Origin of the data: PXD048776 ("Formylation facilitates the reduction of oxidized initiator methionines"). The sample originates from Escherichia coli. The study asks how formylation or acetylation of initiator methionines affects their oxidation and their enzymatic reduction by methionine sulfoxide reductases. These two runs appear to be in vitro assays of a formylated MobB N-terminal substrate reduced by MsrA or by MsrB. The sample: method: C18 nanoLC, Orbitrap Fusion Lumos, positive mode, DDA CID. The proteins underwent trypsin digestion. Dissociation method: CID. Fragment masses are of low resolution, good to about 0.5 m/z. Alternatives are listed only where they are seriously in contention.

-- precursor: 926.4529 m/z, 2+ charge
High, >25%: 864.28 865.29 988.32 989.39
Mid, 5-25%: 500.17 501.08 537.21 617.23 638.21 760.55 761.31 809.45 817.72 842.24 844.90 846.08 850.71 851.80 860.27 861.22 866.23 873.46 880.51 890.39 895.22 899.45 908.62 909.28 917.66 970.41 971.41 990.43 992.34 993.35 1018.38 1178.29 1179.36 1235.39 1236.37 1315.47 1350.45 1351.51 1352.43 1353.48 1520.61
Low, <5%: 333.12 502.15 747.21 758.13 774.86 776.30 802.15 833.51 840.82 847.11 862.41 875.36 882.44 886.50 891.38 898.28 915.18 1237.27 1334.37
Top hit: AFIGIDGWQPETGFTGR (99%)
Modifications: none
Elemental formula: C85H122N22O25
Intensity explained: 61%
Bonds covered: 10 of 16
Source protein: Uncharacterized HTH-type transcriptional regulator YciT (yciT, P76034)
Residues: 163-179
Marked peaks:
333.12: y3
502.15: b5
537.21: y5
617.23: b6
638.21: y6
761.31: y14++
817.72: y15++
842.24: b8-H2O
860.27: b8
864.28: y8
865.29: y8 M+1
970.41: b9-H2O
988.32: b9
989.39: b9 M+1
992.34: y9
993.35: y9 M+1
1178.29: y10
1179.36: y10 M+1
1235.39: y11
1236.37: y11 M+1
1315.47: b12
1350.45: y12
1351.51: y12 M+1
1520.61: y14